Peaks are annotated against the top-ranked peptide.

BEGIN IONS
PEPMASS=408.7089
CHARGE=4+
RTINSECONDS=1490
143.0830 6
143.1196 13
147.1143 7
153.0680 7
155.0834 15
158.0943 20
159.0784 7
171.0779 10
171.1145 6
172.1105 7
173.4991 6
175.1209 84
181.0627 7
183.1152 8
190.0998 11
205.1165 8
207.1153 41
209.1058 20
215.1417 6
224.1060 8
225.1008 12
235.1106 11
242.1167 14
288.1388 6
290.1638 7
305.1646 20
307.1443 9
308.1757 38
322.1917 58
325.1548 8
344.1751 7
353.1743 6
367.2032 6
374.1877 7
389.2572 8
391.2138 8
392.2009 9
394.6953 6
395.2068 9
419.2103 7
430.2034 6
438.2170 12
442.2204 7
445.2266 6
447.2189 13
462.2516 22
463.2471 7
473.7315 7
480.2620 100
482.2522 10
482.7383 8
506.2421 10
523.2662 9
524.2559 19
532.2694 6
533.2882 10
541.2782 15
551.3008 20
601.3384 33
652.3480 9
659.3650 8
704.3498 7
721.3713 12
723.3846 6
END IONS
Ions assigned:
ion	m/z
internal-AA	143.08
a2+	143.12
internal-PG	155.08
y1-NH3+	158.09
internal-SA	159.08
b2+	171.11
y1+	175.12
y3++	205.12
internal-SF-CO	207.12
internal-AH	209.11
internal-PGS-H2O	224.11
internal-HS	225.10
internal-SF	235.11
internal-PGS	242.12
b3-H2O+	290.16
y2-NH3+	305.16
b3+	308.18
y2+	322.19
y3-H2O+	391.21
y3-NH3+	392.20
b4+	395.21
y9++	442.22
y4-H2O+	462.25
y4+	480.26
b5-H2O+	506.24
b5+	524.26
b11-H2O++	532.27
y5-H2O+	533.29
b11++	541.28
y5+	551.30
b6+	652.35
y7-H2O+	721.37
Ranked matches:
1. VAHSEKPGSTSAASFR: 0.99
Modifications: none; Molecular formula: C69H110N22O24; Theoretical neutral mass: 1630.8063 Da; Mass error: +0.1 ppm; Share of listed intensity explained: 71%; Bonds covered: 11 of 15; Measured neutral mass: 1630.806 Da; Order not shown by the fragments: V1-A2, G8-S11

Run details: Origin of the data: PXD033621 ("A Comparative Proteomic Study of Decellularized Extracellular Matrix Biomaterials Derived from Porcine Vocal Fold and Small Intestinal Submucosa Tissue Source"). Origin (species): Sus scrofa. Recorded for this sample: material: small intestinal submucosa; treatment: decellularized (commercial). Proteins were proteolysed with trypsin. Instrument | Orbitrap Fusion.